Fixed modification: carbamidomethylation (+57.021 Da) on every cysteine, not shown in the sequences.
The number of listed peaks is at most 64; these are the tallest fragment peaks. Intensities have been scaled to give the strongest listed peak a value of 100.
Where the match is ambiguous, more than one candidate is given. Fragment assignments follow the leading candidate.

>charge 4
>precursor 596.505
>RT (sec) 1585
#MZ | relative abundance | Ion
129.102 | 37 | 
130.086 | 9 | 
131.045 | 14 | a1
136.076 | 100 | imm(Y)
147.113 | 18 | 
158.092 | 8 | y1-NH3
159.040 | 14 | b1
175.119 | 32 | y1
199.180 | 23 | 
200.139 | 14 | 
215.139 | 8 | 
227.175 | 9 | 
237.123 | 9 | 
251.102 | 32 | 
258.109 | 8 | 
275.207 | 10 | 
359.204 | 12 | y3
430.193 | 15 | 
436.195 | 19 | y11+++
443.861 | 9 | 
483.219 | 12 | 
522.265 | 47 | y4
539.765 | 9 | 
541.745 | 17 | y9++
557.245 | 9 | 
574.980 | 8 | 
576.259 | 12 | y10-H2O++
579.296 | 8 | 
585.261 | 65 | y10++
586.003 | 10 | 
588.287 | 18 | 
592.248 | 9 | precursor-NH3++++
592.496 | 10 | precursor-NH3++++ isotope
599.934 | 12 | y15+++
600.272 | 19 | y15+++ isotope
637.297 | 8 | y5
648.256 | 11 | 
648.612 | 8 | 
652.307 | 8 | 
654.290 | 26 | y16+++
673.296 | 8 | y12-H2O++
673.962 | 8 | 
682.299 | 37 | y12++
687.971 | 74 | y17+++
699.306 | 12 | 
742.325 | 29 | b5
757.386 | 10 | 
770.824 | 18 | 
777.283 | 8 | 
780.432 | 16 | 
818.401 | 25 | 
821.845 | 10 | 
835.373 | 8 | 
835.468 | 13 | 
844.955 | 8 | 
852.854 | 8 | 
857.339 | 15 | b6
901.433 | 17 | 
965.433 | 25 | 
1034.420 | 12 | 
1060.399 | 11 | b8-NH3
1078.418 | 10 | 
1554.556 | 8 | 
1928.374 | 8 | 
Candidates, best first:
* (+43.01)-DYTYRDYGHSSSRDDYPSR, 99%
Modified residues: carbamylation on the N-terminus; Formula: C100H139N31O38; Stretches of unproven order: S11-D14, P17-S18

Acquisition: Organism of origin: Homo sapiens. Conditions of this sample: clinical group: histologically normal; time: fetal; material: testis; extract: basic reversed-phase peptide fractionation; method: basic reversed-phase fractionation, LTQ Orbitrap Elite; fraction: 06. Proteolysis was carried out with trypsin. Fragmentation | HCD.